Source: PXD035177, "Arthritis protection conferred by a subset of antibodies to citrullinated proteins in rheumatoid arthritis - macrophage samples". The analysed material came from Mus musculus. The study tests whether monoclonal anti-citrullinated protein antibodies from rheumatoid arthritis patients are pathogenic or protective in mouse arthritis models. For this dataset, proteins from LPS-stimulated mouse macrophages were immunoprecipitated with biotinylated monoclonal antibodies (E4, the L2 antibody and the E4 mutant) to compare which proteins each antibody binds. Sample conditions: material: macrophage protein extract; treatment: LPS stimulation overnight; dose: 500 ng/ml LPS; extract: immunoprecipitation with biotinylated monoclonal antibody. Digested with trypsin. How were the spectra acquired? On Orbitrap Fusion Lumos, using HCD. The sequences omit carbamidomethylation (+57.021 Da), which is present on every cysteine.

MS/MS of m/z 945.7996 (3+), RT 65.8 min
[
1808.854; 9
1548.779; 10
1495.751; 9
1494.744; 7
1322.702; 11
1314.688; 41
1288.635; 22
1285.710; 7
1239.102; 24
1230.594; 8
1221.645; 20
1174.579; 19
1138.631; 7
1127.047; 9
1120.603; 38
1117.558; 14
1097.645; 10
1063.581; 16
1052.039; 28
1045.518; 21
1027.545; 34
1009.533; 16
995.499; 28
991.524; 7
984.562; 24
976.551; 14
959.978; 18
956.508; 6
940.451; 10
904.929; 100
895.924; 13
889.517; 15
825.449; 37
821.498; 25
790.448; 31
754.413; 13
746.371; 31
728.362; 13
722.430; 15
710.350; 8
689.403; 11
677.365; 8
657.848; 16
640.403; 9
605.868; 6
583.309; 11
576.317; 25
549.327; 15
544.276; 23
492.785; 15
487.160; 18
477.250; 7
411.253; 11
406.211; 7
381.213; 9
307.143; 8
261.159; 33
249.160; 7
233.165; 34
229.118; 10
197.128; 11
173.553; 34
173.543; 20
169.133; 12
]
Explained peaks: 576.317: y5 | 689.403: y6 | 790.448: y7 | 889.517: y8 | 976.551: y9 | 1063.581: y10 | 1120.603: y11 | 1221.645: y12 | 1322.702: y13 | 1494.744: y15 | 1808.854: y18 | 904.929: y18(2+) | 940.451: y19(2+) | 1045.518: y21(2+) | 1127.047: y22(2+) | 583.309: b6 | 746.371: b7 | 956.508: b9 | 1027.545: b10 | 895.924: y18-18(2+) | 728.362: b7-18 | 1009.533: b10-18 | 381.213: PPSV internal | 487.160: PGCGD internal | 544.276: PPSVY internal | 1495.751: y15 13C
Assignment: TTPPSVYPLAPGCGDTTGSSVTLGCLVK
Confidence: 0.98
Modified residues: only the fixed ones
Chemical formula: C122H199N31O42S2
Calculated mass: 2834.3830 Da
Mass error: -2.1 ppm
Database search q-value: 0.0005
Residues the ladder does not order: T1-V6, P8-L9, P11-C13, G14-D15, G24-K28